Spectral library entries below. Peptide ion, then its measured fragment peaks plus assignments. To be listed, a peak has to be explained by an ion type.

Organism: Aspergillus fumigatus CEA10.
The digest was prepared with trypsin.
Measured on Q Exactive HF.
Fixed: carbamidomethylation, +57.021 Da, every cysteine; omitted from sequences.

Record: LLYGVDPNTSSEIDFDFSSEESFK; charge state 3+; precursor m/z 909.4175
120.081	100	F immonium
129.102	14	y1-H2O
130.086	12	y1-NH3
136.076	28	Y immonium
147.113	14	y1
199.072	11	int SE-H2O
199.181	69	a2
207.112	12	int FS-CO
212.103	18	int PN
217.082	29	int SE
227.176	49	b2
235.108	45	int FS
263.103	26	int DF
294.181	22	y2
313.151	28	int PNT
378.127	19	int DFD
381.213	47	y3
435.187	30	int YGVD
510.257	21	y4
639.300	21	y5
661.355	16	b6
726.327	24	y6
813.361	54	y7
960.429	42	y8
1075.462	40	y9
1222.523	25	y10
1337.573	26	y11
Confidence: near certain

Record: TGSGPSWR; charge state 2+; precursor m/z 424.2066
131.082	65	a2
159.076	100	b2
175.118	53	y1
448.228	61	y3
545.287	81	y4
602.304	62	y5
689.334	91	y6
746.359	51	y7
Confidence: near certain